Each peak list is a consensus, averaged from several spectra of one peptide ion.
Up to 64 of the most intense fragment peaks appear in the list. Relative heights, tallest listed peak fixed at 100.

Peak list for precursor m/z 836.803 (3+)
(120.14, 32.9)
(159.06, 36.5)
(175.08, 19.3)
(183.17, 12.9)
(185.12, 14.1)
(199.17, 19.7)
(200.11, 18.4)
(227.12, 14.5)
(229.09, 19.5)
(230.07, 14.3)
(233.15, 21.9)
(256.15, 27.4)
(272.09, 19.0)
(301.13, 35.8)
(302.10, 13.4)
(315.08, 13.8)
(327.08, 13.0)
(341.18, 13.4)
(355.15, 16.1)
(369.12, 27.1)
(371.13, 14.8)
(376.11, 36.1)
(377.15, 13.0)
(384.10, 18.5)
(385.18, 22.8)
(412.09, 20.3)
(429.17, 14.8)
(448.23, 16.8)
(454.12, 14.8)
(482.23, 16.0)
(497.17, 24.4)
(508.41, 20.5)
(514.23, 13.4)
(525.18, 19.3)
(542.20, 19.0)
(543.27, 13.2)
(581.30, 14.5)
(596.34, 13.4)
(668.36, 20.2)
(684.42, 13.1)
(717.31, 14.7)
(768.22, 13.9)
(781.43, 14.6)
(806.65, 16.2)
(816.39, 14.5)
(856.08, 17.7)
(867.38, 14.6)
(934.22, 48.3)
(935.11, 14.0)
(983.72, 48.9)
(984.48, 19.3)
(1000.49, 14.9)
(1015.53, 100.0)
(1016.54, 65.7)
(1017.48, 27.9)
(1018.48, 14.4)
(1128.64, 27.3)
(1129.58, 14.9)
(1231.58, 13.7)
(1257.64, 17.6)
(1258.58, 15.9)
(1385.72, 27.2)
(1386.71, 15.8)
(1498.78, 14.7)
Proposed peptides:
#1 AAGDN[Deamidated]IVGVVLLQELPHLSHLGVR: likely, 80%
#2 AAGDNIVGVVLLQ[Deamidated]ELPHLSHLGVR: unlikely, 20%
Too few site-determining ions to place the modification firmly.
Peak identities for the leading candidate:
  175.08 y1
  256.15 y2-H2O
  315.08 b4
  412.09 b5-H2O
  508.41 y9²⁺
  525.18 b6-H2O
  581.30 y5
  668.36 y6
  684.42 y12-H2O²⁺
  781.43 y7
  806.65 y14²⁺
  934.22 y17²⁺
  983.72 y18²⁺
  1015.53 y9
  1016.54 y9 iso1
  1128.64 y10
  1129.58 y10 iso1
  1257.64 y11
  1258.58 y11 iso1
  1385.72 y12
  1386.71 y12 iso1
  1498.78 y13

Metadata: Sample source (organism): Zea mays. The peptide ions were fragmented by HCD. Low-resolution MS/MS; allow 0.5 m/z on fragment masses.